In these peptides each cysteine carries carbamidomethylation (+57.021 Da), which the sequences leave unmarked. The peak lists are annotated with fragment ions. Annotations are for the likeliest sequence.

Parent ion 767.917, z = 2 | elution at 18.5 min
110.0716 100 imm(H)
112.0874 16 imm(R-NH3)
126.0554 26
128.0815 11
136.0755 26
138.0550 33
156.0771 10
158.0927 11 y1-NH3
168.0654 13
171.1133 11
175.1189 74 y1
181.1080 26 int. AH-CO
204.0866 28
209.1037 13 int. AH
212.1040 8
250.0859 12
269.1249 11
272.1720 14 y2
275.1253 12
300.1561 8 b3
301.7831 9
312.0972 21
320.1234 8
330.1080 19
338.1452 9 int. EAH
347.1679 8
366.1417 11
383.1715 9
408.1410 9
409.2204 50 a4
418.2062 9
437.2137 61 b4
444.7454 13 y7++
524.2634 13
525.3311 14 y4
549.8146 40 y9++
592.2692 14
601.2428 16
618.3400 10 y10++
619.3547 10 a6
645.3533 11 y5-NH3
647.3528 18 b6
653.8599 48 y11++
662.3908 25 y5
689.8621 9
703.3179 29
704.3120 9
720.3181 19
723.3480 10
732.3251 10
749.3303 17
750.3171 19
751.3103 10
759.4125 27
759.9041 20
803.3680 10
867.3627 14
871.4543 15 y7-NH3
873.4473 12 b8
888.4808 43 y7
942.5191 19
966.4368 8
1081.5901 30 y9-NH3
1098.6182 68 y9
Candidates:
1. VEAHPIPEHPRPR | 99%
Cleavages seen: 8 of 12
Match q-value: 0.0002
Protein: Geranylgeranyl diphosphate reductase, chloroplastic (CHLP, Q9CA67)
Protein positions: 310-322

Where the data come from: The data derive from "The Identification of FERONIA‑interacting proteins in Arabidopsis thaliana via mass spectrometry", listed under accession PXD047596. The material is from Arabidopsis thaliana. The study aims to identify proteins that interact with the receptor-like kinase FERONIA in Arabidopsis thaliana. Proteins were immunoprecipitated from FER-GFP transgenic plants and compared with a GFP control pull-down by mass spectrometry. Digested with trypsin. Spectra were recorded on Q Exactive HF-X using HCD fragmentation.